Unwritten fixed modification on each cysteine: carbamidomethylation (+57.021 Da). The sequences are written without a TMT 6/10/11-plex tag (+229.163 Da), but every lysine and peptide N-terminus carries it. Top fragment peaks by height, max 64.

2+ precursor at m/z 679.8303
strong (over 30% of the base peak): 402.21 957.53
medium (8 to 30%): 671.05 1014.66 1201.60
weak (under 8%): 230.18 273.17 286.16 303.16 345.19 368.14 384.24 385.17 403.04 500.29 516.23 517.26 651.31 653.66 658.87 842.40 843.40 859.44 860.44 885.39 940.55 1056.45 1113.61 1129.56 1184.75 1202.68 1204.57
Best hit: DGNYYDVGAR - very high
Modifications: only the fixed ones; Molecular formula: C56[13C]4H88N15[15N]O20; Precursor mass error: -0.4 ppm; Taxon: Homo sapiens; Neutral mass: 1357.646 Da; Stretches of unproven order: D6-V7, A9-R10
Assignments:
| m/z | ion |
|---|---|
| 286.16 | y3-NH3 |
| 303.16 | y3 |
| 345.19 | b1 |
| 402.21 | y4 or b2 |
| 500.29 | y5-NH3 |
| 516.23 | b3 |
| 651.31 | a4 |
| 671.05 | p-H2O++ |
| 842.40 | b5 |
| 957.53 | y8 |
| 1014.66 | y9 |
| 1056.45 | b7 |
| 1113.61 | b8 |

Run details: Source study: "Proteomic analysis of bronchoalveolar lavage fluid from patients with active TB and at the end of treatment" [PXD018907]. Source organism: Homo sapiens. Sample conditions: material: bronchoalveolar lavage fluid supernatant; mixed groups: active TB pretreatment and end of treatment in one TMT set; extract: albumin and IgG depleted, C18 StageTip fractionated peptides; fraction: fraction 2. Proteolytic enzyme: trypsin. Fragmentation by CID; spectra measured on Orbitrap Fusion Lumos. Fragment tolerance: 0.5 m/z.